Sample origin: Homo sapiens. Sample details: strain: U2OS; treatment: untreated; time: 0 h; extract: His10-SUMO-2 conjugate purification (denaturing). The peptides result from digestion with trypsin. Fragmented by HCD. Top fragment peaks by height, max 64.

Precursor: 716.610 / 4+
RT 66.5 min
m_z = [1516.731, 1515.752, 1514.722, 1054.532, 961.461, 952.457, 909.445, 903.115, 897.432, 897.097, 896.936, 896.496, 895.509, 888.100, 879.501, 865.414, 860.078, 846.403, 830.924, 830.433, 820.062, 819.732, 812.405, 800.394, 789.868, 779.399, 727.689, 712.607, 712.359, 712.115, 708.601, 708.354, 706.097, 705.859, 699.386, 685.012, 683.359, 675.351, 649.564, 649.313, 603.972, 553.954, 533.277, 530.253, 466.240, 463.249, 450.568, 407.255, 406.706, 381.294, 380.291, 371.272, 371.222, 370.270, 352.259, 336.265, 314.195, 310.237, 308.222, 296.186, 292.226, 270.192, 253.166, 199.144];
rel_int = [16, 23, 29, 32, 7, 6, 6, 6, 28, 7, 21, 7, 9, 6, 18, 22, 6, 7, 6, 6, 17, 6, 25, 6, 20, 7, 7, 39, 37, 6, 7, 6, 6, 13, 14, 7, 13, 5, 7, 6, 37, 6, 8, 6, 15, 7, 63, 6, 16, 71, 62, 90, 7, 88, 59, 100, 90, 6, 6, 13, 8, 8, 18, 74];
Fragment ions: 253.166 b2-NH3+, 270.192 b2+, 406.706 b6++, 407.255 b3+, 450.568 y10+++, 463.249 b7++, 466.240 y3+, 603.972 y14+++, 649.313 y20++++, 649.564 y20++++ isotope, 675.351 y10++, 683.359 b5+, 712.115 precursor-H2O++++, 712.359 precursor-NH3++++, 712.607 precursor-NH3++++ isotope, 727.689 y17+++, 779.399 y6+, 789.868 y12-NH3++, 812.405 b6+, 819.732 y19+++, 846.403 y13-NH3++, 865.414 y20+++, 896.936 y14-NH3++, 897.097 b21+++, 897.432 y14-NH3++ isotope, 961.461 y15-NH3++, 1054.532 b8+, 1514.722 b12+
Plausible peptides:
#1 LRHFEELETIMDREREALEYQR (confidence 99%)
Calculated monoisotopic mass: 2862.4083 Da
Matched intensity: 36%
Bonds covered: 10 of 21
Observed mass: 2862.411 Da
Stretches of unproven order: L1-R2, F4-E5, T9-D12, R13-E16, A17-E19, Y20-Q21